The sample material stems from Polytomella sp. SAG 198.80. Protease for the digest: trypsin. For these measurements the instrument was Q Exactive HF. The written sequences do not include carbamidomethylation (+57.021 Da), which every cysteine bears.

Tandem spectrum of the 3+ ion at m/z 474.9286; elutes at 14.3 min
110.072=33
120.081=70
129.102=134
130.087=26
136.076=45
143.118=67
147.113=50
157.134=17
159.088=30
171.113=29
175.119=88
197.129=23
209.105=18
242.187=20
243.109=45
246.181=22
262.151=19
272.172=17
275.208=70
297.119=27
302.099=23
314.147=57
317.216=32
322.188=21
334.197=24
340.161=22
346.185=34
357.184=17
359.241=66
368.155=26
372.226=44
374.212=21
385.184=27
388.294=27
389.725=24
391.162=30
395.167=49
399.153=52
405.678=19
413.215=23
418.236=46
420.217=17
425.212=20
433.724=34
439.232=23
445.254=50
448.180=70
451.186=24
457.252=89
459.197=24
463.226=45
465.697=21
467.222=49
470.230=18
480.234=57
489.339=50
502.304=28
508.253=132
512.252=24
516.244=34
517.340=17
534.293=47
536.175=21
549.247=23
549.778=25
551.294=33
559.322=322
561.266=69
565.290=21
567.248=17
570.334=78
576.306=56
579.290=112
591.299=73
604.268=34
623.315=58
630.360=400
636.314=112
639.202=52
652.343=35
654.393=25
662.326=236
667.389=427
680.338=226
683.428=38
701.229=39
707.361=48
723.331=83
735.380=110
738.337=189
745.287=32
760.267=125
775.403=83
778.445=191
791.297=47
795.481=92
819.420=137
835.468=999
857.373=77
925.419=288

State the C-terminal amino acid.
Lysine, K.

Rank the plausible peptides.
GEAHLATLAGNAAVK 99%

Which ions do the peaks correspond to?
* 110.072 = Imm-H
* 129.102 = y1-18
* 130.087 = y1-17
* 147.113 = y1
* 243.109 = internal AGN
* 246.181 = y2
* 314.147 = internal AGNA
* 317.216 = y3
* 322.188 = internal AHL
* 372.226 = y8^2
* 395.167 = b4
* 502.304 = y5
* 508.253 = b5
* 551.294 = a6
* 559.322 = y6
* 579.290 = b6
* 630.360 = y7
* 652.343 = a7
* 662.326 = b7-18
* 680.338 = b7
* 775.403 = b8-18
Probable second peptide in the scan: IGFNELKK, charge 2, m/z 474.78; its peaks: b2 171.113, y2 275.208, y3 388.294, b5 561.266, y6 778.445, y7 835.468